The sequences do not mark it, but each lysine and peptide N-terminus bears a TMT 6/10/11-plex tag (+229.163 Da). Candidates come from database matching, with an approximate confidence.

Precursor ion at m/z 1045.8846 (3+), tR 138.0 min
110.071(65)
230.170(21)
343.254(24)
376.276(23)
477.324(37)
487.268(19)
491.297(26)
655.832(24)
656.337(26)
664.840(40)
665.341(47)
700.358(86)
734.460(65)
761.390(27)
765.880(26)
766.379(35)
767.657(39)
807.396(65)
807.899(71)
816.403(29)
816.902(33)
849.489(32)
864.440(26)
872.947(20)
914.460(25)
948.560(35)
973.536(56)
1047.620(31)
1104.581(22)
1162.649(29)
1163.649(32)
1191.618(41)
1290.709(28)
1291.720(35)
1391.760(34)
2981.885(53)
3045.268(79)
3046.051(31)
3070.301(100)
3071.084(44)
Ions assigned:
376.28 → y1
477.32 → y2
734.46 → y5
849.49 → y6
948.56 → y7
1047.62 → y8
1162.65 → y9
1290.71 → y11
1391.76 → y12
343.25 → b1
973.54 → b7
1104.58 → b8
1191.62 → b9
664.84 → b10 2+
700.36 → b11 2+
765.88 → b12 2+
816.40 → b13 2+
872.95 → b14 2+
655.83 → b10-H2O 2+
807.40 → b13-H2O 2+
914.46 → b15-H2O 2+
110.07 → imm(H)
230.17 → intact tag
656.34 → b10-H2O 2+ 13C
665.34 → b10 2+ 13C
766.38 → b12 2+ 13C
807.90 → b13-H2O 2+ 13C
816.90 → b13 2+ 13C
1163.65 → y9 13C
1291.72 → y11 13C
Putative IDs:
#1 IVTTEAEMSHAMTLTGADVVDGTVTK 99%
Mods: only the fixed ones | Share of listed intensity explained: 72% | Backbone bonds with an ion: 17 of 25 | Precursor neutral mass: 3134.632 Da

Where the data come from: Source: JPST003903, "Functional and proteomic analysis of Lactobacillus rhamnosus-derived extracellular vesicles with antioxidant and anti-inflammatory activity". The biological material was derived from Lacticaseibacillus rhamnosus. The sample: strain: BS-Pro-8 (KCTC 15876BP); material: bacterial vesicles (extracellular vesicles and cell-derived vesicles, pooled); method: TMT 6-plex, nano-LC C18, Orbitrap Exploris 480; tmt channels: extracellular vesicles and cell-derived vesicles. Digestion protease: trypsin. Tandem mass spectra were obtained by HCD.